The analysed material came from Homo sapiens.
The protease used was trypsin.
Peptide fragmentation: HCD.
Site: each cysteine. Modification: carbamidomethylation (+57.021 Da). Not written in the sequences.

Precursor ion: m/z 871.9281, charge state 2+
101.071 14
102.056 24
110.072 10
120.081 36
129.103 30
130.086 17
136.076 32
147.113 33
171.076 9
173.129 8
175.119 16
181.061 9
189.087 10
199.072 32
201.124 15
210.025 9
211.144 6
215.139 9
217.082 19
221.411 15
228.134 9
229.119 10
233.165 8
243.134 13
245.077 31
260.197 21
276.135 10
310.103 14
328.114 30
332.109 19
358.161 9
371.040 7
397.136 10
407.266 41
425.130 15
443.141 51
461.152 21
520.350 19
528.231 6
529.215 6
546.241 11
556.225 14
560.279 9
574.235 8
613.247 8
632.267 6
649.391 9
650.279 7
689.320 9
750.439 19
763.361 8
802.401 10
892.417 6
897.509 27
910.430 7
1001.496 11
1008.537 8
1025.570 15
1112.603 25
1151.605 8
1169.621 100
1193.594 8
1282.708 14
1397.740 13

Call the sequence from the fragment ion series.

A precursor at m/z 871.9281 with charge 2+ means a neutral mass of 1741.842 Da.

Series: y; read from: C-terminus; start: water plus a proton (19.018):
y1 147.113: +128.095 = K
y2 260.197: +113.084 = L/I
y3 407.266: +147.069 = F
y4 520.350: +113.084 = L/I
y5 649.391: +129.041 = E
y6 750.439: +101.048 = T
y7 897.509: +147.070 = F
y8 1025.570: +128.061 = Q
y9 1112.603: +87.033 = S
y10 1169.621: +57.018 = G
y11 1282.708: +113.087 = L/I
y12 1397.740: +115.032 = D
Last y ion to whole peptide (MH+): 345.11 = a gap of unknown composition

b series, N-terminal end first, starting from the mass of a proton (1.007):
b2 217.082: +216.075 = a mass that would fit D + T, or E + S
b4 461.152: +244.070 = a mass that would fit D + E, or M(+15.99) + P
b5 574.235: +113.083 = L/I

b 217.082 plus y 1397.740 differs from the neutral mass plus two protons by 129.03 = E

These singly charged ions give only part of the sequence: [216.075 Da]EDLGSQFTELFLK. I and L are not distinguished.

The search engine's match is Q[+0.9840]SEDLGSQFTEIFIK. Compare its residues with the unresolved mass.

216.075: Q[+0.9840]S, 216.075 by calculation
Peptide mass: 1741.841 Da (calculated).

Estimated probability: 99%
Annotated peaks:
147.113: y1
260.197: y2
407.266: y3
520.350: y4
649.391: y5
750.439: y6
897.509: y7
1025.570: y8
1112.603: y9
1169.621: y10
1282.708: y11
1397.740: y12
217.082: b2
461.152: b4
574.235: b5
129.103: y1-18
130.086: y1-17
1008.537: y8-17
1151.605: y10-18
199.072: b2-18
328.114: b3-18
443.141: b4-18
556.225: b5-18
613.247: b6-18
102.056: a1
189.087: a2
546.241: a5
201.124: int(DL-28)
215.139: int(EI-28)
229.119: int(DL)
243.134: int(EI)
245.077: int(ED)
276.135: int(QF)
332.109: int(SED)
358.161: int(EDL)
101.071: imm(Q)
120.081: imm(F)